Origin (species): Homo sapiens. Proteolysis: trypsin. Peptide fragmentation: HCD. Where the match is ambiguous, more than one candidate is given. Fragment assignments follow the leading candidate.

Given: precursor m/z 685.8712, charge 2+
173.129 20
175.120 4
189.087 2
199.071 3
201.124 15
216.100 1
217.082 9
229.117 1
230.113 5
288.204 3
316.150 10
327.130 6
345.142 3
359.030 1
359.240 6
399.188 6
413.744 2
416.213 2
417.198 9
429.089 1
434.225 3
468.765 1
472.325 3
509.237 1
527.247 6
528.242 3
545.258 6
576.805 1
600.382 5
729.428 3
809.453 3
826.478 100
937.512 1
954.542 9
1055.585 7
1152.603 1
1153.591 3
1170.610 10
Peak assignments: 175.120 = y1, 288.204 = y2, 359.240 = y3, 472.325 = y4, 600.382 = y5, 729.428 = y6, 826.478 = y7, 413.744 = y7++, 954.542 = y8, 1055.585 = y9, 1170.610 = y10, 201.124 = b2, 316.150 = b3, 417.198 = b4, 545.258 = b5, 809.453 = y7-NH3, 937.512 = y8-NH3, 468.765 = y8-H2O++, 1152.603 = y10-H2O, 1153.591 = y10-NH3, 576.805 = y10-H2O++, 399.188 = b4-H2O, 527.247 = b5-H2O, 173.129 = a2, 189.087 = int DT-CO, 199.071 = int DT-H2O, 217.082 = int DT, 229.117 = int LD, 230.113 = int TQ, 327.130 = int DTQ-H2O, 345.142 = int DTQ
Candidate sequences:
1. SLDTQPEQLALR (prob. 99%)
Mods: none
Molecular formula: C58H99N17O21
Calculated mass: 1369.7201 Da
Precursor mass error: +5.6 ppm
Matched intensity: 95%
Bond coverage: 10 of 11
From protein: Apoptosis-inducing factor 3 (AIFM3, Q96NN9)